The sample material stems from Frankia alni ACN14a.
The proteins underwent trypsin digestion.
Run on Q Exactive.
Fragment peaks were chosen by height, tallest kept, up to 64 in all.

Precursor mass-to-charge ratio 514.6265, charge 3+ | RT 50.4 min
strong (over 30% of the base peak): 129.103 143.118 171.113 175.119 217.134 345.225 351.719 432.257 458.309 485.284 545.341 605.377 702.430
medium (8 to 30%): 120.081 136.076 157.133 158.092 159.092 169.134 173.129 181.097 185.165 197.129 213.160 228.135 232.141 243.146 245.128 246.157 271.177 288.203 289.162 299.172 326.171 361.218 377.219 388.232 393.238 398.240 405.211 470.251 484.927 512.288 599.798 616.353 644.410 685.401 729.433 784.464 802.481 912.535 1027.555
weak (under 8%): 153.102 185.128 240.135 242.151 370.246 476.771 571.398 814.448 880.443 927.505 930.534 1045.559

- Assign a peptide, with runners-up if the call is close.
  VAAGVVDGAGTVLASVR (99%)

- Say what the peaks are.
  143.12 a2
153.10 b2-H2O
158.09 y1-NH3
171.11 b2
175.12 y1
228.14 int AGV
242.15 b3
271.18 a4
299.17 b4
361.22 y3
370.25 a5
398.24 b5
432.26 y4
545.34 y5
644.41 y6
784.46 y8-H2O
802.48 y8
912.54 y10-H2O
930.53 y10
1027.56 y11-H2O
1045.56 y11
Looks chimeric with: MKVSAVLESLPGVGR, charge 3, m/z 514.96; its peaks: y2 232.14, y4 388.23, y5 485.28, b6 616.35, y7 685.40, b7 729.43, y8 814.45